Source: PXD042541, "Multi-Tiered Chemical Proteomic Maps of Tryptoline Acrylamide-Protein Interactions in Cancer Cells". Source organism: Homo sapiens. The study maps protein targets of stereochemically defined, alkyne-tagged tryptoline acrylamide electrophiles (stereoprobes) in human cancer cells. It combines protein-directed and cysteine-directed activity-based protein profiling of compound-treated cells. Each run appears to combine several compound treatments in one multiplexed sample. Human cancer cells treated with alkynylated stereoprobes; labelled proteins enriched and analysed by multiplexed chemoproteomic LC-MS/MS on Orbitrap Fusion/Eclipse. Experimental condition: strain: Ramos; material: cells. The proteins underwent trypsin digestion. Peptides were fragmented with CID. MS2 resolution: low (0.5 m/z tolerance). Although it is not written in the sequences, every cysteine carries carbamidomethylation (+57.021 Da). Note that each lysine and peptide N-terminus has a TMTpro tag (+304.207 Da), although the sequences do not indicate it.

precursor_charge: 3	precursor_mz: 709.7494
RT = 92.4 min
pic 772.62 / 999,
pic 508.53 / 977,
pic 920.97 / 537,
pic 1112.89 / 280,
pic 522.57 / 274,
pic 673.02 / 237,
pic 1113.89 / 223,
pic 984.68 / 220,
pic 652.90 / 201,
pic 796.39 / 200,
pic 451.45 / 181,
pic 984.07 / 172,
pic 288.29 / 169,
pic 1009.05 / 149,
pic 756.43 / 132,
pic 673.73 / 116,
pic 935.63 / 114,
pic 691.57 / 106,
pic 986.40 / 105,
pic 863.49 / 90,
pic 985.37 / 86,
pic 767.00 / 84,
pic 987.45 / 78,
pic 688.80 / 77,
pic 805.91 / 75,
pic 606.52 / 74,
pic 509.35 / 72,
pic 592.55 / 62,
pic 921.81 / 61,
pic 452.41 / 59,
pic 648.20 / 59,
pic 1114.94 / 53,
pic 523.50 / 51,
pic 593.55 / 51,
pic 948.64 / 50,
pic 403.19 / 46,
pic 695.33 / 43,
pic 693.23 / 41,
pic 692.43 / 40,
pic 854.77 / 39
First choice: YKDPVTVVVDDLR
Estimated probability: 0.95
Modifications: only the fixed ones | Chemical formula: C84[13C]14H161N19[15N]4O28 | Precursor mass error: +1.5 ppm | Bonds covered: 4 of 12 | From protein: Arf-GAP with coiled-coil, ANK repeat and PH domain-containing protein 1 (ACAP1, Q15027) | Neutral mass: 2126.226 Da | Order taken from the database: Y1-V8, L12-R13
Annotated peaks:
508.53  y9++ or b3++
920.97  b11++
1112.89  y10 or b4
288.29  y2
756.43  b8++
863.49  b10++
805.91  b9++
648.20  b6-H2O++